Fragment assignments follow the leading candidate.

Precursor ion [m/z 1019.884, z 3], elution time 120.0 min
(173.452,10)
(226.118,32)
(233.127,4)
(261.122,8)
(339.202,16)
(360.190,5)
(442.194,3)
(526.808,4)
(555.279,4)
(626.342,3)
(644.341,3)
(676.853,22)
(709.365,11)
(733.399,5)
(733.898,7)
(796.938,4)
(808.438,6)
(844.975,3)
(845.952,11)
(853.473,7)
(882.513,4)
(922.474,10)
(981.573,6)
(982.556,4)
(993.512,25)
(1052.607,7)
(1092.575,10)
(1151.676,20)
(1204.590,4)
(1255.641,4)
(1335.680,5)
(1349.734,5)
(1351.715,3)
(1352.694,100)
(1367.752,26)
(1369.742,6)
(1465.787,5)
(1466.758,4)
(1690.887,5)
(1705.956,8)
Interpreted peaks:
709.365 y6
808.438 y7
922.474 y8
993.512 y9
1092.575 y10
1255.641 y11
1352.694 y12
676.853 y12²⁺
1465.787 y13
733.399 y13²⁺
1690.887 y15
845.952 y15²⁺
882.513 b8
981.573 b9
1052.607 b10
526.808 b10²⁺
1151.676 b11
1367.752 b13
796.938 b15²⁺
1705.956 b16
853.473 b16²⁺
1335.680 y12-NH3
1349.734 b13-H2O
844.975 b16-NH3²⁺
226.118 internal PQ
233.127 internal PY-CO
261.122 internal PY
339.202 internal PQI
360.190 internal PYV
442.194 internal SEPQ
644.341 internal PYVANV
733.898 y13²⁺ M+1
Peptide candidates:
1) KLGQVLENVAVSEPQIPYVANVNASYVR (strong)
Modifications: none
Theoretical neutral mass: 3056.6295 Da
Share of listed intensity explained: 91%
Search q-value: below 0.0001
From protein: Malonyl CoA-acyl carrier protein transacylase (fabD, C0CVZ3)
Protein positions: 206-233
Precursor neutral mass: 3056.630 Da

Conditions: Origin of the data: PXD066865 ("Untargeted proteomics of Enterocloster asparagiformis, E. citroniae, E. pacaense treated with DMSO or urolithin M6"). Sample conditions: material: cell lysate; treatment: vehicle (DMSO); time: 4 h. The proteins had been digested by trypsin. Analysis was carried out on Orbitrap Fusion.